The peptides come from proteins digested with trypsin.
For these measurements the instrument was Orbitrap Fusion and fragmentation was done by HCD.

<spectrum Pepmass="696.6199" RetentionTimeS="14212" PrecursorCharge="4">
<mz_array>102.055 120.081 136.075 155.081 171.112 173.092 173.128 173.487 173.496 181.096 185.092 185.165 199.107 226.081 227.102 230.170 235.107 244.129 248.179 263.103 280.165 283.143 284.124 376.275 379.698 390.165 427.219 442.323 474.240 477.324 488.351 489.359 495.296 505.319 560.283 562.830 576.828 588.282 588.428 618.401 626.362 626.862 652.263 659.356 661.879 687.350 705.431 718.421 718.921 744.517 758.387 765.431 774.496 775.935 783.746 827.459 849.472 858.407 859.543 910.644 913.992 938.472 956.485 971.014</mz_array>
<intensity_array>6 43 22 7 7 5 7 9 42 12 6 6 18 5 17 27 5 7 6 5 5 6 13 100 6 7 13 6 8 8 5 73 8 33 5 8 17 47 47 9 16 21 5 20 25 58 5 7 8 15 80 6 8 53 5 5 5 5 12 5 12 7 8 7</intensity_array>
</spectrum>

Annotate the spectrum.
102.055 is imm. E, 120.081 is imm. F, 136.075 is imm. Y, 155.081 is int GP, 171.112 is int VA, 181.096 is int PT-H2O, 199.107 is int PT, 227.102 is int PE, 230.170 is tag ion, 235.107 is int FD-CO, 263.103 is int FD, 284.124 is int GPE, 376.275 is y1, 390.165 is int PEY, 427.219 is int PTVE, 474.240 is b2, 489.359 is y2, 495.296 is y7-NH3²⁺, 560.283 is a3, 576.828 is y8-NH3²⁺, 588.282 is b3, 588.428 is y3, 652.263 is int PEYFD, 659.356 is a4, 687.350 is b4, 744.517 is y5, 758.387 is b5, 859.543 is y6, 938.472 is b7-H2O, 956.485 is b7

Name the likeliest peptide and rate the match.
[+229.1629]-DENVAPTVEFGPEYFDGVVIK[+229.1629], 99%

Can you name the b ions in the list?
b2, b3, b4, b5 and b7.

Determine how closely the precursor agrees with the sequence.
Computed m/z 696.6191, giving +1.2 ppm error.